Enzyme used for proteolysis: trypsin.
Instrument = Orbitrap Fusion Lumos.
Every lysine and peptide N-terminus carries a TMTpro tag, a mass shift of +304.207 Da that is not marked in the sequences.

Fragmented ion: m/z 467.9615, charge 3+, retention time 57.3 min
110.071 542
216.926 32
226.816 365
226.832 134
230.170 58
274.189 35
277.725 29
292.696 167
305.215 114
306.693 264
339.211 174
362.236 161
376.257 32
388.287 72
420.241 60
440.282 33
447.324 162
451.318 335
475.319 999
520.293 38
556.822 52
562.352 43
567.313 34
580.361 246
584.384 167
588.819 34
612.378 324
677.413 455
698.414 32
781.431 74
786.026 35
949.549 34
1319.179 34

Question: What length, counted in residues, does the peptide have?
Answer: A total of 7 residues.

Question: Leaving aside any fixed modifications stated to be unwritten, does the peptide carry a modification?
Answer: Negative.

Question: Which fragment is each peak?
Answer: y1 +K = 451.318, y2 +E = 580.361, y3 +P = 677.413, y3(2+) = 339.211, b1 +G = 362.236, b2 +L = 475.319, b3 +H = 612.378, b3(2+) = 306.693, y2-H2O = 562.352, a2 = 447.324, a3 = 584.384, imm. H = 110.071, tag ion = 305.215

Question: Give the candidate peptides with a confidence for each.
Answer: {"GLHLPEK": "99%"}

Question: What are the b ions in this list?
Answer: b1, b2 and b3.